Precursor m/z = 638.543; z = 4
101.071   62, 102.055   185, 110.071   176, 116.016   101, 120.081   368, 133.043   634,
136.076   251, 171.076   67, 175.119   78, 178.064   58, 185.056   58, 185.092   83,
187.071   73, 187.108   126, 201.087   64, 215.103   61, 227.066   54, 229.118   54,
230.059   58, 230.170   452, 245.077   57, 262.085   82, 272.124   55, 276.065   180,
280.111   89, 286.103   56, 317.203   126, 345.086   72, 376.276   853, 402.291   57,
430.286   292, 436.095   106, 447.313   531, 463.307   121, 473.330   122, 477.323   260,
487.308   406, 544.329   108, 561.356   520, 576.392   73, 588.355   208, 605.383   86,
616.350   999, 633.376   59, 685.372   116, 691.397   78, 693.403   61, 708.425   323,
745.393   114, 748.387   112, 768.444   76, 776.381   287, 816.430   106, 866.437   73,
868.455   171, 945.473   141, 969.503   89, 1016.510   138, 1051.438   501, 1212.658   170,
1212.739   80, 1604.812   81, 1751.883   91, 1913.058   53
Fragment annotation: 376.276 (y1 +K(+229.16)), 447.313 (y2 +A), 561.356 (y3 +N), 708.425 (y4 +F), 868.455 (y5 +C(+57.02)), 969.503 (y6 +T), 317.203 (b1 +(+229.16)-S), 430.286 (b2 +L), 487.308 (b3 +G), 616.350 (b4 +E), 776.381 (b5 +C(+57.02)), 1051.438 (b7 +C(+57.02)D), 544.329 (y3-NH3), 691.397 (y4-NH3), 402.291 (a2), 588.355 (a4), 748.387 (a5), 187.071 (internal GE), 187.108 (internal DV-CO), 215.103 (internal DV), 227.066 (internal ED-H2O), 229.118 (internal VE), 245.077 (internal ED), 262.085 (internal TC(+57.02)), 276.065 (internal C(+57.02)D), 436.095 (internal C(+57.02)C(+57.02)D), 102.055 (E immonium), 120.081 (F immonium), 133.043 (C(cam) immonium), 230.170 (intact tag)
ID: (+229.16)-SLGEC(+57.02)C(+57.02)DVEDSTTC(+57.02)FNAK(+229.16)
P(correct): 99%
Modified residues: a TMT 6/10/11-plex tag on the N-terminus, carbamidomethylation on C5, carbamidomethylation on C6, carbamidomethylation on C14 and a TMT 6/10/11-plex tag on K18 | Molecular formula: C98[13C]8H169N25[15N]2O39S3 | Monoisotopic mass: 2550.1442 Da | Share of listed intensity explained: 71% | Bond coverage: 12 of 17 | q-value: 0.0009 | Protein: Vitamin D-binding protein (GC, P02774) | Residues: 371-388 | Organism: Homo sapiens | Order taken from the database: C6-D7, V8-T12

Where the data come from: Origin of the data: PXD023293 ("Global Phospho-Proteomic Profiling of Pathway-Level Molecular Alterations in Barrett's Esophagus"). Source species: Homo sapiens. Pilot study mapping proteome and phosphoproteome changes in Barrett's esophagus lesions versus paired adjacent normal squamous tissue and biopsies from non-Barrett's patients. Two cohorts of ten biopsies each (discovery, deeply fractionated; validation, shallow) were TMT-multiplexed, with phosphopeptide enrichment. Protein cleavage by trypsin. MS instrument: Q Exactive HF-X. These are deconvoluted peaks, so an ion of higher charge, the precursor included, can appear at its 1+ m/z.